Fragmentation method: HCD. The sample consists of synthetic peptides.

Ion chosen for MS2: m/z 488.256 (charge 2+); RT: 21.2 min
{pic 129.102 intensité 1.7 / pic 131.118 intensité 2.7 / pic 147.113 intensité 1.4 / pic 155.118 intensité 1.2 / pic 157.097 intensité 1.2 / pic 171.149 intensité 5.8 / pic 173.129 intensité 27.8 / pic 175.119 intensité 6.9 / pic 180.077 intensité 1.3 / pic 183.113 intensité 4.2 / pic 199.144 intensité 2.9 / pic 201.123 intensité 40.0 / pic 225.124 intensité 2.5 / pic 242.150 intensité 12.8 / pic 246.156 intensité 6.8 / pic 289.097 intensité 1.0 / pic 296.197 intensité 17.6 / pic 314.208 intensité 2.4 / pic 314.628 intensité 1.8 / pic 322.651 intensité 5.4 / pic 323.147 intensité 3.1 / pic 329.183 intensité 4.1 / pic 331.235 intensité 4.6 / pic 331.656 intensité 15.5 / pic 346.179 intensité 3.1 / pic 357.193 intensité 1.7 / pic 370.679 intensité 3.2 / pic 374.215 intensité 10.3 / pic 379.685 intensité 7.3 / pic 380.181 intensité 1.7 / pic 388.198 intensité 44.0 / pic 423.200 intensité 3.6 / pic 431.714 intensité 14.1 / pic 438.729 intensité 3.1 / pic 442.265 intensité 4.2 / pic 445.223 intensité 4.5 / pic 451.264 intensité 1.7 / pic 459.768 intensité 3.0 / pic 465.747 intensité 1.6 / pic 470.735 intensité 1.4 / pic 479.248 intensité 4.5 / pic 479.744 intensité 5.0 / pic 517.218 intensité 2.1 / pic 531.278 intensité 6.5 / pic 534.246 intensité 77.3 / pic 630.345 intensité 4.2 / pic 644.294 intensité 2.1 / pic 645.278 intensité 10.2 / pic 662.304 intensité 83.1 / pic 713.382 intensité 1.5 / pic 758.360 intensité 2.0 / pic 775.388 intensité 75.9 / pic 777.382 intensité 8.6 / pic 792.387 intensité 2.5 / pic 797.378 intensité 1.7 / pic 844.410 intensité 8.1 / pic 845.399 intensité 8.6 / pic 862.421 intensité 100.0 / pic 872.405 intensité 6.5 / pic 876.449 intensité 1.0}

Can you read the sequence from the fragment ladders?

The precursor appears at m/z 488.256 with charge 2+; its neutral mass is 974.497 Da.

y series, read from the C-terminus, starting from water plus a proton (19.018):
y1 175.119: +156.101 = R
y2 246.156: +71.037 = A
y3 374.215: +128.059 = Q
y4 534.246: +160.031 = C(+57.02)
y5 662.304: +128.058 = Q
y6 775.388: +113.084 = L/I
y7 862.421: +87.033 = S
Last y ion to MH+: 113.08 = L/I

Stepping through the b ions from the N-terminus, beginning from a proton (1.007):
b2 201.123: +200.116 = maybe L/I + S, or T + V; order not shown
b3 314.208: +113.085 = L/I
b4 442.265: +128.057 = Q

Result: ISLQC[Carbamidomethyl]QAR, 974.497 Da (calculated). These steps cannot tell L from I.

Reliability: 99%
Matched peaks: 173.129 a2; 175.119 y1; 183.113 b2-18; 201.123 b2; 242.150 internal LQ; 246.156 y2; 289.097 internal QC[Carbamidomethyl]; 296.197 b3-18; 314.208 b3; 329.183 internal SLQ; 331.656 y5^2; 357.193 y3-17; 374.215 y3; 379.685 y6-17^2; 388.198 y6^2; 423.200 y7-17^2; 431.714 y7^2; 442.265 b4; 479.248 p-18^2; 479.744 p-17^2; 517.218 y4-17; 534.246 y4; 645.278 y5-17; 662.304 y5; 758.360 y6-17; 775.388 y6; 844.410 y7-18; 845.399 y7-17; 862.421 y7